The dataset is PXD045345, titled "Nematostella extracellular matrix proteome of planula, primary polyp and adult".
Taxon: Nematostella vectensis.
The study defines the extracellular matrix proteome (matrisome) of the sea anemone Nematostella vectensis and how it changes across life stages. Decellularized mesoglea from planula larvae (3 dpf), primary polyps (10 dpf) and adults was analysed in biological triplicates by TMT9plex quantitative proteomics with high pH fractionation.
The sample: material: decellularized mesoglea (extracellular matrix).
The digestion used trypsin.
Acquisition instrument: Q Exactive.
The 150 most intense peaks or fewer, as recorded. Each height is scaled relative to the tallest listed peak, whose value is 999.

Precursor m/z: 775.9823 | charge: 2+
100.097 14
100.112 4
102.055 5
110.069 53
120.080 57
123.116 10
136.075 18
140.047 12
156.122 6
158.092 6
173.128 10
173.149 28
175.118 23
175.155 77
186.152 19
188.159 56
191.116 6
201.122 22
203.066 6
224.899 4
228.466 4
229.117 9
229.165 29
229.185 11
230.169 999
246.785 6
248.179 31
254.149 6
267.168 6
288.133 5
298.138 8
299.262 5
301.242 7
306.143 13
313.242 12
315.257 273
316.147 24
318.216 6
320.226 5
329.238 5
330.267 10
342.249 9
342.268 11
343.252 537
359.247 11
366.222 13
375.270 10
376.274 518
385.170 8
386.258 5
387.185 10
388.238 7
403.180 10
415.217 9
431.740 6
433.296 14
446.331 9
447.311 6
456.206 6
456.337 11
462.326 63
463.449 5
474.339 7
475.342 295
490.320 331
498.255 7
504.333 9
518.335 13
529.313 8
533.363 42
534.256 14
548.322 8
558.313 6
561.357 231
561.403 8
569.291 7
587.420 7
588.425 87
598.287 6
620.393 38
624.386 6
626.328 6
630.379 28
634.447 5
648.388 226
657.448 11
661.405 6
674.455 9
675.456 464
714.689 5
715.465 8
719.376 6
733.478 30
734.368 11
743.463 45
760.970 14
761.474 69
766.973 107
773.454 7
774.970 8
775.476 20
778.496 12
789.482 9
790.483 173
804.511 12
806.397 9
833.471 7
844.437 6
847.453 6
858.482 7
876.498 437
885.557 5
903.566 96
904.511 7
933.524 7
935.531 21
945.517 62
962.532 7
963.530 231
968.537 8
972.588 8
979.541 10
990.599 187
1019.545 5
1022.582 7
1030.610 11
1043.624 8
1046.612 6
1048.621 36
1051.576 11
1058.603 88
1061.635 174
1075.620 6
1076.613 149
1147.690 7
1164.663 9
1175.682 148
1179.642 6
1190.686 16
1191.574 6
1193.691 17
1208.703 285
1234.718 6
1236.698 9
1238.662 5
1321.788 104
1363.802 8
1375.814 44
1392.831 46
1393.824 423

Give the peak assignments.
immonium F at 120.08, SL-28 internal at 173.13, SL internal at 201.12, DS internal at 203.07, LD internal at 229.12, cleaved tag at 230.17, FAS-18 internal at 288.13, SLD-18 internal at 298.14, FAS internal at 306.14, a_1 at 315.26, SLD internal at 316.15, b_1 at 343.25, y_1-17 at 359.25, y_1 at 376.27, ASLD internal at 387.19, SLDS internal at 403.18, DSIV internal at 415.22, a_2 at 462.33, y_2 at 475.34, b_2 at 490.32, a_3 at 533.36, b_3 at 561.36, y_3 at 588.43, a_4 at 620.39, b_4-18 at 630.38, b_4 at 648.39, y_4-18 at 657.45, y_4 at 675.46, a_5 at 733.48, b_5-18 at 743.46, b_5 at 761.47, precursor-18^2 at 766.97, y_5-17 at 773.45, y_5 at 790.48, b_6-18 at 858.48, b_6 at 876.50, y_6-18 at 885.56, y_6 at 903.57, a_7 at 935.53, b_7-18 at 945.52, b_7 at 963.53, y_7-18 at 972.59, y_7 at 990.60, y_8-18 at 1043.62, a_8 at 1048.62, b_8-18 at 1058.60, y_8 at 1061.64, b_8 at 1076.61, a_9 at 1147.69, b_9 at 1175.68, y_9-18 at 1190.69, y_9 at 1208.70

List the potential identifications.
[TMT6plex]-LFASLDSIVK[TMT6plex] (high, 99%)

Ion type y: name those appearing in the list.
y1, y2, y3, y4, y5, y6, y7, y8 and y9.